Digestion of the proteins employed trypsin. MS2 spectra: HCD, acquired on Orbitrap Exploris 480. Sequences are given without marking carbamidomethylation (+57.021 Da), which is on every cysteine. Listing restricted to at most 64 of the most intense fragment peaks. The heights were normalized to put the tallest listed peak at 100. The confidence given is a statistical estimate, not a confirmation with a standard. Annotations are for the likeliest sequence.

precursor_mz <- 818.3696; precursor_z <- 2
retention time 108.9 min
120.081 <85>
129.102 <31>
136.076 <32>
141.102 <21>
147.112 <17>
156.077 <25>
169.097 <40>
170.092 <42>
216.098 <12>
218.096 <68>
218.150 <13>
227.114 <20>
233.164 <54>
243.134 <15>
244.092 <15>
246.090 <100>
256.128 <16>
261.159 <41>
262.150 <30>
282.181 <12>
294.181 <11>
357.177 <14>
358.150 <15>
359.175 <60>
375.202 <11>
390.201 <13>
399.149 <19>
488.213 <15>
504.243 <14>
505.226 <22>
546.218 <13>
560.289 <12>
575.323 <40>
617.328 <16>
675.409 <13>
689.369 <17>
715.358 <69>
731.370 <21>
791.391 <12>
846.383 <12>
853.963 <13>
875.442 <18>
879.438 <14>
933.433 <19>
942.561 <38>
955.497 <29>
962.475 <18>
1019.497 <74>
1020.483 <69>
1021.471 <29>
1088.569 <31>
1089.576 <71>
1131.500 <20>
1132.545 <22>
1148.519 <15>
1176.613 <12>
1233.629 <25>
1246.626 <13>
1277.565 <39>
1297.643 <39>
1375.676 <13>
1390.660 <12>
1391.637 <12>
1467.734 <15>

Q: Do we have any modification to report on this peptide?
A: No.

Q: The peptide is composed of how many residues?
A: The peptide has 14 residues.

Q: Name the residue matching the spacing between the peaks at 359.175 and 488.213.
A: The gap comes to 129.038. The residue that fits is glutamate (E), residue mass 129.043.

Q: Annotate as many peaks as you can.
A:
y1	156.08
y2	227.11
y3	358.15
y4	505.23
y6	715.36
y8	933.43
y10	1148.52
y11	1277.57
y12	1390.66
b2	246.09
b3	359.18
b4	488.21
a2	218.10
int. PIFMA	560.29
Imm-F	120.08

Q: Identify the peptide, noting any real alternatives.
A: NMIEQSSMPIFMAH (confidence 99%)
Apparently also in the isolation window: FLENLGSWNPM[Oxidation]LAK, charge 2, m/z 818.41; its peaks: y1 147.11, y2 218.15, b2 261.16, b3 390.20, b4 504.24, y5 575.32, b5 617.33, y6 689.37, y7 875.44, y8 962.48, y9 1019.50, y11 1246.63